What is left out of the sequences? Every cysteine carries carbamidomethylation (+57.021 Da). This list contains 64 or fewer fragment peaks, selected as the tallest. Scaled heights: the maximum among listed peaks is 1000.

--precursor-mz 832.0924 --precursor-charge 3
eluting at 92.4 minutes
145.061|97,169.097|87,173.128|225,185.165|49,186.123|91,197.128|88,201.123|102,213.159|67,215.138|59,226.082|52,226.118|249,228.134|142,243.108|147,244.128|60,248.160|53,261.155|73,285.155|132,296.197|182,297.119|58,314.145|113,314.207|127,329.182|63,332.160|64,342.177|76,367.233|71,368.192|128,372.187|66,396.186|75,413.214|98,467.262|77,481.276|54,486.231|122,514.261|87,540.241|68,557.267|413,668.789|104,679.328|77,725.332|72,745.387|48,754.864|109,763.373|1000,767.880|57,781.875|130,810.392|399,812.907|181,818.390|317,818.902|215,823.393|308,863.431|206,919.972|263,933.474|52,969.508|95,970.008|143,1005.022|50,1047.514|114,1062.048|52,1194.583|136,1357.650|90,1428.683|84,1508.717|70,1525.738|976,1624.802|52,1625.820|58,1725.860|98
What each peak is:
y2 248.160
y8 933.474
y9 1047.514
y10 1194.583
y11 1357.650
y11²⁺ 679.328
y12 1428.683
y13 1525.738
y13²⁺ 763.373
y14 1624.802
y14²⁺ 812.907
y15 1725.860
y15²⁺ 863.431
y16²⁺ 919.972
y17²⁺ 969.508
y18²⁺ 1005.022
y19²⁺ 1062.048
b1 145.061
b2 244.128
b3 372.187
b4 486.231
b5 557.267
y13-NH3 1508.717
y13-NH3²⁺ 754.864
b2-H2O 226.118
b5-NH3 540.241
internal-PA 169.097
internal-TV-CO 173.128
internal-VI-CO 185.165
internal-VP 197.128
internal-TV 201.123
internal-VI 213.159
internal-IT 215.138
internal-VQ 228.134
internal-QN 243.108
internal-NAV 285.155
internal-VIT-H2O 296.197
internal-QNA 314.145
internal-VIT 314.207
internal-PAY 332.160
internal-VQN 342.177
internal-VQNA 413.214
y17²⁺ 13C 970.008
Best candidate: (carb)-TVQNAVITVPAYFNDSQRQATK [probable, 90%]
PTMs: carbamylation on the N-terminus
Elemental formula: C108H172N32O36
Mass error: -2.3 ppm
Bonds covered: 15 of 21
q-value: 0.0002
Precursor neutral mass: 2493.255 Da

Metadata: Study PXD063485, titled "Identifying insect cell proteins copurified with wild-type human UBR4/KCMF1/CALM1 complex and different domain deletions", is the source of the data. Species sampled: Trichoplusia ni. The sample: strain: High Five cells; material: purified recombinant human UBR4/KCMF1/CALM1 complex with copurified insect proteins; extract: HisTrap affinity and size-exclusion purification. The protease here was trypsin. Fragmentation by HCD; spectra measured on Orbitrap Exploris 480.